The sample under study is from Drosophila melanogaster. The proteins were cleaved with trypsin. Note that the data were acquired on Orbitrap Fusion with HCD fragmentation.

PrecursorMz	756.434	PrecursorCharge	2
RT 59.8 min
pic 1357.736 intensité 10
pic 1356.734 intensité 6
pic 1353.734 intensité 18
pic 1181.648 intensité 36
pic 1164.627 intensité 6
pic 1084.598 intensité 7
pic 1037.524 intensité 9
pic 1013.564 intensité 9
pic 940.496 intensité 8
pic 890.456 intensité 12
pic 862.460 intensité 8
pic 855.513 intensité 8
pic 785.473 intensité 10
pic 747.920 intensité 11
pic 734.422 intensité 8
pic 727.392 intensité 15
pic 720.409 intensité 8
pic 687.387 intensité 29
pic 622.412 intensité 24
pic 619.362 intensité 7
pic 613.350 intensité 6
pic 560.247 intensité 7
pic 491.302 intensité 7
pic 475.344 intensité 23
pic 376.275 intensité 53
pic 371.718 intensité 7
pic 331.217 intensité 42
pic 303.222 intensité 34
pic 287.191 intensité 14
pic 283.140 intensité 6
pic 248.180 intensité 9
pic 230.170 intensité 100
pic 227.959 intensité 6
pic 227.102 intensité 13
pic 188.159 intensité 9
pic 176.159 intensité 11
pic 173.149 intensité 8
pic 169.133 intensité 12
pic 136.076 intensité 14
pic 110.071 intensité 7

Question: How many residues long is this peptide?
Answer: Number of residues: 9.

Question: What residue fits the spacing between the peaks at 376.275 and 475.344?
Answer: The peaks are 99.069 apart, matching valine (V) with residue mass 99.068.

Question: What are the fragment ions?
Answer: 376.275 y1 +K(tmt), 475.344 y2 +V, 622.412 y3 +F, 785.473 y4 +Y, 1013.564 y6 +NN, 1084.598 y7 +A, 1181.648 y8 +P, 331.217 b1 +(tmt)-T, 613.350 b4 +PAN, 727.392 b5 +N, 890.456 b6 +Y, 1037.524 b7 +F, 1164.627 y8-NH3, 303.222 a1, 862.460 a6, 747.920 parent-NH3(2+), 283.140 int PAN, 560.247 int PANNY, 136.076 immonium Y, 230.170 intact tag

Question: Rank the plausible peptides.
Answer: {"(tmt)-TPANNYFVK(tmt)": "99%"}

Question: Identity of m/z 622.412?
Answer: m/z 622.412 is y3: the last 3 residues (FVK), charge 1+.